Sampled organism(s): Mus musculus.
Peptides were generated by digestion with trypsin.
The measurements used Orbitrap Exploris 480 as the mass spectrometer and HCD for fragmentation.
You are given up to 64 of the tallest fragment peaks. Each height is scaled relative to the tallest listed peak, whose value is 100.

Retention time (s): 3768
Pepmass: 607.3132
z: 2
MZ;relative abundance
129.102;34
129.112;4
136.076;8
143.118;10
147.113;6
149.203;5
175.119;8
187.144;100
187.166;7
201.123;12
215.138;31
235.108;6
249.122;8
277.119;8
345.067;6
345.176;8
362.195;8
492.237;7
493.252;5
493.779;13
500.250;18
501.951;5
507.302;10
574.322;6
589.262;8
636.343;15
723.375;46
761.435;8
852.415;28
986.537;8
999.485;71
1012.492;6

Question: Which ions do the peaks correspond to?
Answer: 175.119 y1; 507.302 y4; 636.343 y5; 723.375 y6; 362.195 y6^2; 852.415 y7; 999.485 y8; 500.250 y8^2; 215.138 b2; 187.144 a2; 249.122 internal FE-CO; 277.119 internal FE; 129.112 imm(R)

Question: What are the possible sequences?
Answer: TIFESEFKGR
Confidence in the match: firm